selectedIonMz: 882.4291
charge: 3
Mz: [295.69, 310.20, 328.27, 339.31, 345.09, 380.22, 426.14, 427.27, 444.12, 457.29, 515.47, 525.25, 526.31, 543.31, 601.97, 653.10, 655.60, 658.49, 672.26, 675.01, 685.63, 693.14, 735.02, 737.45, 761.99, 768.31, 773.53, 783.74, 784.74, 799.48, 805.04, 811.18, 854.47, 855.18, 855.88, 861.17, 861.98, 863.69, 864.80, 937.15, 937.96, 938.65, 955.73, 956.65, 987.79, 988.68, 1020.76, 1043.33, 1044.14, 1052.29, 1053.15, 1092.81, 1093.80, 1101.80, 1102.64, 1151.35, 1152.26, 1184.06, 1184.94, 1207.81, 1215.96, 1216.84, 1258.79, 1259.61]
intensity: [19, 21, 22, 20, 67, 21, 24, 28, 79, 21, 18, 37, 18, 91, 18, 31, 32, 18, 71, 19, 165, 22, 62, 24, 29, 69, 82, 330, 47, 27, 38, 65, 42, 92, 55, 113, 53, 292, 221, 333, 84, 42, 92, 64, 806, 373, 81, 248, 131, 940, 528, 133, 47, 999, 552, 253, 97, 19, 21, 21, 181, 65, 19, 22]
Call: SQEVVETM[Oxidation]C[Carbamidomethyl]PVPAAATSNVHM[Oxidation]VKK
Certainty: high
Alternative assignments: n/a
Modifications: oxidation on M8, carbamidomethylation on C9 and oxidation on M21 | Elemental formula: C110H185N31O38S3 | Monoisotopic mass: 2644.2659 Da | Error: -0.2 ppm | Bonds covered: 10 of 23 | From protein: KN motif and ankyrin repeat domain-containing protein 2 (KANK2, Q63ZY3) | Location: 381-404 | Taxon: Homo sapiens
Explained peaks: b3 (345.09), b4-H2O (426.14), b4 (444.12), b5-H2O (525.25), b5 (543.31), y5 (658.49), b6 (672.26), y13(2+) (685.63), b7 (773.53), y15(2+) (783.74), y16(2+) (863.69), y17(2+) (937.15), y18(2+) (987.79), y19-H2O(2+) or y19-NH3(2+) (1043.33), y19(2+) (1052.29), y20-H2O(2+) (1092.81), y20(2+) (1101.80), y21(2+) (1151.35), y22(2+) (1215.96), b11-NH3 (1259.61)

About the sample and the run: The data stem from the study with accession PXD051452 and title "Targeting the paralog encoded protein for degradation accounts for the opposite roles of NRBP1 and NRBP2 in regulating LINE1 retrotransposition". The material is from Homo sapiens. The study asks how the paralogous pseudokinases NRBP1 and NRBP2 regulate LINE1 retrotransposition. Endogenous NRBP1/2 was immunoprecipitated from MCF-7 cells with an antibody recognising both proteins and compared with a normal rabbit IgG control, in three replicates, to define the interactome. Sample conditions: strain: MCF-7; material: cells; extract: immunoprecipitate, in-gel trypsin digest. Digestion enzyme: trypsin. MS2 resolution: low (0.5 m/z tolerance).